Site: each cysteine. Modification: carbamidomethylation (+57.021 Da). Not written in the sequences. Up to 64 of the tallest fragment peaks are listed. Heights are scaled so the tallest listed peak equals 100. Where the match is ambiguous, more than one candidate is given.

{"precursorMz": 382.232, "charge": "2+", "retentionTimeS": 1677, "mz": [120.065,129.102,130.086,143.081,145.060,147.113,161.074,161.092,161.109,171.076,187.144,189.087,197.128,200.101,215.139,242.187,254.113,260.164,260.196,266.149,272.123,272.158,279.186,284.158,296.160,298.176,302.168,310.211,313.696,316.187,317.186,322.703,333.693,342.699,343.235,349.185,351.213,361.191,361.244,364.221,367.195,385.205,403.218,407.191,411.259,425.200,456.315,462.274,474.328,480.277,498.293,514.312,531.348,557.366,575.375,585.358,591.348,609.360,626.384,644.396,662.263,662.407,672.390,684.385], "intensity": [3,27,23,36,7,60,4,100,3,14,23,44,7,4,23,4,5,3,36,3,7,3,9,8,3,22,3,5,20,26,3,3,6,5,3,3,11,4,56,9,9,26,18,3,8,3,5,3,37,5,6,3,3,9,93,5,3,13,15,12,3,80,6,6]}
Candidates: {"TSTLTIK": "very high"}
Modified residues: none
Calculated mass: 762.4487 Da
Intensity explained: 77%
Cleavages seen: 6 of 6
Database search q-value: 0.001
Measured neutral mass: 762.449 Da
Peptide ends: one end was not made by the enzyme
Peaks accounted for: 129.102 y1-H2O+ | 130.086 y1-NH3+ | 147.113 y1+ | 161.092 a2+ | 171.076 b2-H2O+ | 187.144 int(TL-CO) | 189.087 b2+ | 197.128 int(TL-H2O) | 215.139 int(TL) | 242.187 y2-H2O+ | 260.196 y2+ | 272.123 b3-H2O+ | 279.186 y5-H2O++ | 284.158 int(STL-H2O) | 298.176 int(TLT-H2O) | 302.168 int(STL) | 316.187 int(TLT) | 322.703 y6-H2O++ | 343.235 y3-H2O+ | 361.244 y3+ | 385.205 b4-H2O+ | 403.218 b4+ | 456.315 y4-H2O+ | 474.328 y4+ | 557.366 y5-H2O+ | 575.375 y5+ | 644.396 y6-H2O+ | 662.407 y6+

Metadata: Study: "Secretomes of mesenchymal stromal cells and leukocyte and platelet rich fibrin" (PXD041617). Species of origin: Homo sapiens. Recorded for this sample: material: L-PRF conditioned medium; extract: conditioned medium, 3 kDa ultrafiltration. Digest: trypsin. Mass spectrometer: LTQ Orbitrap Elite. Fragmentation method: HCD.